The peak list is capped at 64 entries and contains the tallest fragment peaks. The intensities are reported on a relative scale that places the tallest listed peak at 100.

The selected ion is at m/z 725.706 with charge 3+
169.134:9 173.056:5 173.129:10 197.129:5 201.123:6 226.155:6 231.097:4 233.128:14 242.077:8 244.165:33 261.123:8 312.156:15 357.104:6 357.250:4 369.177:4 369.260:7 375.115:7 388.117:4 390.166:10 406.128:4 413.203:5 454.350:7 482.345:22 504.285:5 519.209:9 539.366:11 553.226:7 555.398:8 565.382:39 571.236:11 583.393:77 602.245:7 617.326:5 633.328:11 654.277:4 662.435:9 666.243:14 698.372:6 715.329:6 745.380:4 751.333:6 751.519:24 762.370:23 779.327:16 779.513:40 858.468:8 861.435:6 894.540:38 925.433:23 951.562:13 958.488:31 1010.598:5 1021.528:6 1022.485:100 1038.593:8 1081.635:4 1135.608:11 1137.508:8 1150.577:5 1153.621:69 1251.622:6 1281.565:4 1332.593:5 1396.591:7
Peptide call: RLVITPVDGSDPYEEM[Oxidation]IPK 99%
Formula: C96H155N23O32S; Calculated mass: 2174.0929 Da; Bond coverage: 14 of 18; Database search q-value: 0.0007; Stretches of unproven order: R1-V3, P6-V7, P18-K19
Fragment matches:
169.134 internal PV-CO
173.056 internal DG
197.129 internal PV
226.155 y2-H2O
233.128 internal PY-CO
244.165 y2
261.123 internal PY
312.156 internal PVD
357.250 y3
369.177 internal PVDG
369.260 b3
375.115 internal DGSD
388.117 internal EEM[Oxidation]-H2O
390.166 internal PYE
406.128 internal EEM[Oxidation]
413.203 internal TPVD
454.350 a4
482.345 b4
504.285 y4
519.209 internal PYEE
555.398 a5
565.382 b5-H2O
571.236 internal PVDGSD
583.393 b5
617.326 b12-NH3++
633.328 y5
662.435 b6-H2O
666.243 internal PYEEM[Oxidation]
698.372 b13-H2O++
751.519 a7
762.370 y6
779.327 internal PYEEM[Oxidation]I
779.513 b7
861.435 y7-CH4SO
894.540 b8
925.433 y7
951.562 b9
958.488 y8-CH4SO
1010.598 a10
1022.485 y8
1038.593 b10
1135.608 b11-H2O
1137.508 y9
1153.621 b11
1281.565 y11
1332.593 y12-CH4SO
1396.591 y12

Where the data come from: The peptides come from proteins digested with trypsin. Run on Q Exactive. The peak lists were processed by MaxQuant, which moves fragments of known charge to their 1+ m/z.